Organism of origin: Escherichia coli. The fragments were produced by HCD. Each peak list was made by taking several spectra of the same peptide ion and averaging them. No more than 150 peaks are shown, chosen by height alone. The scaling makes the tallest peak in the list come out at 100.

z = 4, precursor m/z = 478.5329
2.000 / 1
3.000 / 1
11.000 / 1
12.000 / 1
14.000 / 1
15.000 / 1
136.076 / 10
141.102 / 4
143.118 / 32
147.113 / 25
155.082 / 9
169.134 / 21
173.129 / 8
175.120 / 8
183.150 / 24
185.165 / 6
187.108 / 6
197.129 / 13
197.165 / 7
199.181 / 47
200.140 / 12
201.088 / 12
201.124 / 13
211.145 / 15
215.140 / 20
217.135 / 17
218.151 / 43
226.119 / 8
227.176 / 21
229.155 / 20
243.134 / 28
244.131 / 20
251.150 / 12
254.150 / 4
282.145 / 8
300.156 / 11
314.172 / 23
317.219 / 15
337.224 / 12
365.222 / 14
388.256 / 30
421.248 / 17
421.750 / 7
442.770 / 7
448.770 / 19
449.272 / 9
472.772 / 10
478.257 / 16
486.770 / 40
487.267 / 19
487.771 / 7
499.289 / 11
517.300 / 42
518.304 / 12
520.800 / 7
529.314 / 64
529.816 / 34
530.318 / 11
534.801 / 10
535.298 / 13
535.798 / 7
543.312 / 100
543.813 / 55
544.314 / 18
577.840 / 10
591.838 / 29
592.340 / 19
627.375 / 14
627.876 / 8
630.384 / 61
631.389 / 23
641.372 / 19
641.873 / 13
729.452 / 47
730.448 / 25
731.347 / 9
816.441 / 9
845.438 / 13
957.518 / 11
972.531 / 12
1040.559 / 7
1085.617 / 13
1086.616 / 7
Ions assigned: y1 147.113; y2 218.151; y3 317.219; y4 388.256; y5 517.300; y6 630.384; y7 729.452; b7²⁺ 421.248; b8 972.531; b8²⁺ 486.770; b9 1085.617; b9²⁺ 543.312; b10²⁺ 591.838; b11²⁺ 641.372; y2-H2O 200.140; y2-NH3 201.124; y5-H2O 499.289; b9-NH3²⁺ 534.801; int. PV-CO 169.134; int. LP-CO 183.150; int. PV 197.129; int. EA 201.088; int. LP 211.145; int. LE-CO 215.140; int. LE 243.134; int. EAV-H2O 282.145; int. EAV 300.156; int. LEA 314.172; b7²⁺ isotope 421.750; b8²⁺ isotope 487.267; b8²⁺ 2nd isotope 487.771; y5 isotope 518.304; b9²⁺ isotope 543.813; b9²⁺ 2nd isotope 544.314; b10²⁺ isotope 592.340; y6 isotope 631.389; b11²⁺ isotope 641.873; y7 isotope 730.448; b9 isotope 1086.616
Rank 1: KISNIREMLPVLEAVAK
Match probability: 99%
Other possibilities: nothing close
Share of listed intensity explained: 63% | Bonds covered: 10 of 16 | Taxon: Escherichia coli | Residues whose order the peaks leave open: K1-E7